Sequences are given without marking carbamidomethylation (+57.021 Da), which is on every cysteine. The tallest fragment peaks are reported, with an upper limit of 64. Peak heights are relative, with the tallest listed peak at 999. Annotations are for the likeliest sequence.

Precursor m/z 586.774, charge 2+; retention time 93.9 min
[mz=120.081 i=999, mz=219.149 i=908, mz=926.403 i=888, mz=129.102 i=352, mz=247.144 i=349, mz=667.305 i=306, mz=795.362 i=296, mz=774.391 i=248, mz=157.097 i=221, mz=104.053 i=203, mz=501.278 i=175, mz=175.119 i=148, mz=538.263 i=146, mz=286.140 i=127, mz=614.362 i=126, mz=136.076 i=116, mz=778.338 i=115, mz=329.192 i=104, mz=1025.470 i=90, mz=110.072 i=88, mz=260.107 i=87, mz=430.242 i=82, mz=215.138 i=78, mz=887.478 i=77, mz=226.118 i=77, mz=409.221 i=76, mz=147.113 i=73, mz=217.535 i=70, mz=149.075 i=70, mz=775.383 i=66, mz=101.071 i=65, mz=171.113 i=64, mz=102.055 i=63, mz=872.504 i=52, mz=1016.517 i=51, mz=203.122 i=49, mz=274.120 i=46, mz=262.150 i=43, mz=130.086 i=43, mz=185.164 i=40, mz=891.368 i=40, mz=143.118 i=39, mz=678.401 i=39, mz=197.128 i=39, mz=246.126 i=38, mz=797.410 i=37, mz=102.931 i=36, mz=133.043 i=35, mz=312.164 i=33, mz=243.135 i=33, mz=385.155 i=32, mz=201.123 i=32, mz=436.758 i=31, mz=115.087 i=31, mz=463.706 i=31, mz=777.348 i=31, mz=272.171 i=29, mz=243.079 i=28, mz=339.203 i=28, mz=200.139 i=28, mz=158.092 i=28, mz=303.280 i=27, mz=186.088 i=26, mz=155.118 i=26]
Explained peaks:
175.119: y1 +R
262.150: y2 +S
409.221: y3 +F
538.263: y4 +E
667.305: y5 +E
795.362: y6 +Q
926.403: y7 +M
463.706: y7²⁺
1025.470: y8 +V
247.144: b2 +FV
158.092: y1-NH3
777.348: y6-H2O
778.338: y6-NH3
219.149: a2
260.107: internal MQ
101.071: imm Q
102.055: imm E
104.053: imm M
120.081: imm F
Potential peptides:
* FVMQEEFSR, probability 99%
Modifications: none
Molecular formula: C52H77N13O16S
Monoisotopic mass: 1171.5332 Da
Matched intensity: 60%
Bonds covered: 8 of 8
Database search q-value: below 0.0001
Protein match: Protein disulfide-isomerase A3 (PDIA3, P30101)
Measured neutral mass: 1171.533 Da
Order not shown by the fragments: none
Probably mixed in: GVEICIATPGR, 2+, precursor 586.81. Ions: b2 157.097, b3 286.140, y3 329.192, y4 430.242, y5 501.278, y6 614.362, y7 774.391, y8 887.478, y9 1016.517

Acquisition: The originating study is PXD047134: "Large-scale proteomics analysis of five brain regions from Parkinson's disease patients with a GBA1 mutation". The sample is from Homo sapiens. Sample details: material: brain tissue; clinical group: idiopathic Parkinson's disease. Cleavage enzyme: trypsin. The instrument in this experiment was Q Exactive HF; ions were fragmented by HCD.